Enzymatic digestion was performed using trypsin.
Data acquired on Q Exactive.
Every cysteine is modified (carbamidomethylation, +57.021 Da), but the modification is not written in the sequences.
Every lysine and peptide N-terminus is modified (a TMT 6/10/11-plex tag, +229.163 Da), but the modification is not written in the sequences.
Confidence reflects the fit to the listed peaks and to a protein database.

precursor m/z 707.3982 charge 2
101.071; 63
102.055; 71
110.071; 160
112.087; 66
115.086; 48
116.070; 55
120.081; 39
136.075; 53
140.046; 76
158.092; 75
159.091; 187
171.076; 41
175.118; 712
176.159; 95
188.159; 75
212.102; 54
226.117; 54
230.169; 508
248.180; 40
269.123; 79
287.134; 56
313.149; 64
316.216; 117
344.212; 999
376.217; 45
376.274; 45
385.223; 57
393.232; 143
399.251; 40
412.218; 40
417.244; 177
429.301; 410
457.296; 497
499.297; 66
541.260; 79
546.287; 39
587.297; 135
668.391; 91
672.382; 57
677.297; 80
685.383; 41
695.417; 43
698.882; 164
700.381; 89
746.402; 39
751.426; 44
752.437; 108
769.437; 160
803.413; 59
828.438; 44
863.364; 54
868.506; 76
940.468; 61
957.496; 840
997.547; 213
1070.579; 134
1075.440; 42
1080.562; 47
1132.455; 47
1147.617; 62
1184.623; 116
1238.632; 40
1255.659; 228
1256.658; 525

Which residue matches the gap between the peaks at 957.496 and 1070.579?
The gap equals 113.083 and corresponds to leucine or isoleucine (L/I), which has a residue mass of 113.084.

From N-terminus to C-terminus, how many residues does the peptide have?
Residues: 10.

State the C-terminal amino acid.
Residue: arginine (R).

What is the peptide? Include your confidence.
NIPNTVEIER
Probability correct: 0.99

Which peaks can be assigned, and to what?
175.12 y1 +R | 417.24 y3 +IE | 546.29 y4 +E | 746.40 y6 +TV | 957.50 y8 +PN | 1070.58 y9 +I | 344.21 b1 +N | 457.30 b2 +I | 668.39 b4 +PN | 769.44 b5 +T | 868.51 b6 +V | 997.55 b7 +E | 158.09 y1-17 | 287.13 y2-17 | 940.47 y8-17 | 751.43 b5-18 | 316.22 a1 | 429.30 a2 | 698.88 parent-17(2+) | 212.10 int. PN | 313.15 int. PNT | 412.22 int. PNTV | 541.26 int. PNTVE | 102.06 E immonium | 112.09 R-17 immonium | 230.17 cleaved tag